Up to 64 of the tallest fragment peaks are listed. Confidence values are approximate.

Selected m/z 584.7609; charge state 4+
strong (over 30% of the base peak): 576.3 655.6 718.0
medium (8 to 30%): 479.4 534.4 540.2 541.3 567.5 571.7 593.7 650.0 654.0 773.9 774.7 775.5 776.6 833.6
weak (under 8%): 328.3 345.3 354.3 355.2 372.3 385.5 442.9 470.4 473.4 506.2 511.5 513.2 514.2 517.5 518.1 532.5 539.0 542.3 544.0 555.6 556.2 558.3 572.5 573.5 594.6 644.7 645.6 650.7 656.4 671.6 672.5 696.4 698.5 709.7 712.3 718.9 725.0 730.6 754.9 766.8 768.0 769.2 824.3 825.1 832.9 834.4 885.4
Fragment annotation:
654.0,y10++
718.0,y11++ +Q
775.5,y12++ +D
593.7,y14+++ +ND
655.6,y15+++ +W
558.3,b4
540.2,b4-H2O
541.3,b4-NH3
542.3,b4-NH3 M+1
Best hit: QGWWNDDQENEWKEESKK
Match confidence: fairly confident, 90%
Mods: none; Chemical formula: C102H142N28O36; Mass error: +0.1 ppm; Matched intensity: 31%; Bond coverage: 5 of 17; Measured neutral mass: 2335.014 Da; Order taken from the database: Q1-W3, N5-D6, E9-K18

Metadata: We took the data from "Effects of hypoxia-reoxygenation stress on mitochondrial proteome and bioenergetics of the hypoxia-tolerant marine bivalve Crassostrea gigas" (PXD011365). Sample species: Magallana gigas. Conditions of this sample: material: gill mitochondria; extract: phosphoprotein-enriched mitochondrial proteins. The protease used was trypsin. Low-resolution MS/MS; allow 0.5 m/z on fragment masses.